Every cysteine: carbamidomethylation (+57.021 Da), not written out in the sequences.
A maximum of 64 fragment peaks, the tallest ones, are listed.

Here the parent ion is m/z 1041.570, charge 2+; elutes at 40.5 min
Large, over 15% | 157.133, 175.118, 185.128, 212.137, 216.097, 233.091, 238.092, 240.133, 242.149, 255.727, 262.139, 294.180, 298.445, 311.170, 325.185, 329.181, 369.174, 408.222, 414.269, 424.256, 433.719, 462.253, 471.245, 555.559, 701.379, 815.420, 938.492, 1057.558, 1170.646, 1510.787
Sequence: IAGSIIEDLINKNPAASLDK
Conf.: very likely, 90%
Chemical formula: C91H156N24O31
Explained intensity: 59%
Cleavages seen: 9 of 19
Protein: PD-(D/E)XK endonuclease-like domain-containing protein (Fjoh_0696, A5FM38)
Taxon: Flavobacterium johnsoniae
Order not shown by the fragments: I1-A2, I5-L9, N11-K12, P14-A16, S17-L18, D19-K20
Marked peaks:
m/z 157.13: a2
m/z 185.13: b2
m/z 216.10: AGS internal
m/z 240.13: PAA internal
m/z 242.15: b3
m/z 262.14: y2
m/z 311.17: b4-H2O
m/z 329.18: b4
m/z 424.26: b5-H2O
m/z 462.25: y4
m/z 471.25: IIED internal
m/z 701.38: y7
m/z 815.42: y8
m/z 1057.56: y10
m/z 1170.65: y11

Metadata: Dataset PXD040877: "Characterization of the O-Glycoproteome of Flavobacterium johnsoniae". Organism(s): Flavobacterium johnsoniae UW101. The protease used was trypsin. MS instrument: Orbitrap Fusion Lumos.